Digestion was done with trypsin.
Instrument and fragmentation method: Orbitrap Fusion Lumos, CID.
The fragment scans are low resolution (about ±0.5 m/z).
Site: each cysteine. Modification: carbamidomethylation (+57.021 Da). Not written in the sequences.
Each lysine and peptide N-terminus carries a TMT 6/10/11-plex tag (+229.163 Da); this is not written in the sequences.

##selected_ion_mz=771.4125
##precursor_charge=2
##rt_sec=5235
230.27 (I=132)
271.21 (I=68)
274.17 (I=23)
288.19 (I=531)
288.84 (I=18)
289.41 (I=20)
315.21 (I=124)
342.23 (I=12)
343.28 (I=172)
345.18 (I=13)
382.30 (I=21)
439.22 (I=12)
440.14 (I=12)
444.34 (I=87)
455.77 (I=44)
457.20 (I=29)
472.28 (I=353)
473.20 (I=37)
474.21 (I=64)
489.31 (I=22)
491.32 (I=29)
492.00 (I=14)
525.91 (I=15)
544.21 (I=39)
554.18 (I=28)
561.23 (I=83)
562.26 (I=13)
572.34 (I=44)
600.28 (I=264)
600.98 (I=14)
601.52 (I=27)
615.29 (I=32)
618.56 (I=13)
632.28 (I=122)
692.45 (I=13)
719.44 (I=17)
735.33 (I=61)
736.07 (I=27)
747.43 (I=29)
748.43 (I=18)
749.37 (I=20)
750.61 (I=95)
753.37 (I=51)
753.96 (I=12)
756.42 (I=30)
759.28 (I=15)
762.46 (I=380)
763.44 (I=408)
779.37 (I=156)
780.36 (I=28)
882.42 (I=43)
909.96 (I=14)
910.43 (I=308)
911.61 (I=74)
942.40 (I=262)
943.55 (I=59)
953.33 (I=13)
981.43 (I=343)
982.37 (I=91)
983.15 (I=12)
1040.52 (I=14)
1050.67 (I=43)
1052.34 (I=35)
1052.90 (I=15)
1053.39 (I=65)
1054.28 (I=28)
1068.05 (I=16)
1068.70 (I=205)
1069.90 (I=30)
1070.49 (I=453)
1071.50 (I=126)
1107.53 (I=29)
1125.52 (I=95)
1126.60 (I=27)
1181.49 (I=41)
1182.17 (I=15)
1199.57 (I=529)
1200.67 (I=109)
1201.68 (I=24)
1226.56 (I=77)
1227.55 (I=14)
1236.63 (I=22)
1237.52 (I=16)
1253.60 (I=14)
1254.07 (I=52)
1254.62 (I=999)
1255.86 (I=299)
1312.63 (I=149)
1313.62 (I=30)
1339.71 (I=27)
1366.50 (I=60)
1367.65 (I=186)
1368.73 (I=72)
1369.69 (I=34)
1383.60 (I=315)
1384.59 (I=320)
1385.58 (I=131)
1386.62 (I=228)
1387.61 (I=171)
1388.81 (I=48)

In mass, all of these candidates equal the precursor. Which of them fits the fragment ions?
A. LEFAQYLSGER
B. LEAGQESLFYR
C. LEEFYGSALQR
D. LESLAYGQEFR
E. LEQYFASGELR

E

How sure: 0.99
Ion assignments:
m/z 288.19: y(2)+
m/z 474.21: y(4)+
m/z 561.23: y(5)+
m/z 632.28: y(6)+
m/z 779.37: y(7)+
m/z 942.40: y(8)+
m/z 1070.49: y(9)+
m/z 1199.57: y(10)+
m/z 343.28: b(1)+
m/z 472.28: b(2)+
m/z 600.28: b(3)+
m/z 763.44: b(4)+
m/z 910.43: b(5)+
m/z 981.43: b(6)+
m/z 1068.70: b(7)+
m/z 1125.52: b(8)+
m/z 1254.62: b(9)+
m/z 1367.65: b(10)+
m/z 271.21: y(2)-NH3+
m/z 457.20: y(4)-NH3+
m/z 544.21: y(5)-NH3+
m/z 615.29: y(6)-NH3+
m/z 1053.39: y(9)-NH3+
m/z 1181.49: y(10)-H2O+
m/z 1107.53: b(8)-H2O+
m/z 1236.63: b(9)-H2O+
m/z 315.21: a(1)+
m/z 444.34: a(2)+
m/z 572.34: a(3)+
m/z 735.33: a(4)+
m/z 882.42: a(5)+
m/z 1226.56: a(9)+
m/z 1339.71: a(10)+
m/z 762.46: parent-H2O++
m/z 473.20: b(2)+ iso1
m/z 562.26: y(5)+ iso1
m/z 780.36: y(7)+ iso1
m/z 911.61: b(5)+ iso1
m/z 943.55: y(8)+ iso1
m/z 982.37: b(6)+ iso1
m/z 1054.28: y(9)-NH3+ iso1
m/z 1069.90: b(7)+ iso1
m/z 1071.50: y(9)+ iso1
m/z 1126.60: b(8)+ iso1
m/z 1200.67: y(10)+ iso1
m/z 1368.73: b(10)+ iso1